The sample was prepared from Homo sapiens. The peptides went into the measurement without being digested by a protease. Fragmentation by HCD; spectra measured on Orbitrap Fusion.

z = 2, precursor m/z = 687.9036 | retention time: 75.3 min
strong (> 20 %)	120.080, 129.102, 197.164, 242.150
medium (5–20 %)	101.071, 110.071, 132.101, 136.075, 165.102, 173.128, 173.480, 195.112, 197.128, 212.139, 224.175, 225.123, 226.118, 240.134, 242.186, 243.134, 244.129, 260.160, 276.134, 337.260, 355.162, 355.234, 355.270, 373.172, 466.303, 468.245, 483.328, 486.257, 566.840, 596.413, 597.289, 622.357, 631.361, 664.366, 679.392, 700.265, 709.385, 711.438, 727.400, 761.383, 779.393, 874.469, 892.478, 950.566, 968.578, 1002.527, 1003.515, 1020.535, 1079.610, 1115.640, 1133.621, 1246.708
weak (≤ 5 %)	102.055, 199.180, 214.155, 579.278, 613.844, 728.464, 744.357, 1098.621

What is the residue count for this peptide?
11 residues long.

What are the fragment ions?
ion	m/z
Q immonium	101.071
E immonium	102.055
F immonium	120.080
y1	132.101
b2-H2O	224.175
y2-H2O	242.150
b2	242.186
y2-NH3	243.134
int. DK	244.129
y2	260.160
int. FQ	276.134
b3-H2O	337.260
int. DKE-H2O	355.162
int. LLQ	355.234
b3	355.270
int. DKE	373.172
b4-NH3	466.303
b4	483.328
int. LDKE	486.257
b5	596.413
b10-NH3^2+	613.844
b10^2+	622.357
y5	664.366
parent-NH3^2+	679.392
b6	711.438
y6-H2O	761.383
y6	779.393
y7-H2O	874.469
y7	892.478
b8-H2O	950.566
b8	968.578
y8-H2O	1002.527
y8-NH3	1003.515
y8	1020.535
b9-NH3	1098.621
b9	1115.640
y9	1133.621
y10	1246.708

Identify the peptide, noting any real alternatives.
KLLQLDKEFQL [99%]

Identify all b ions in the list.
b2, b3, b4, b5, b6, b8, b9 and b10.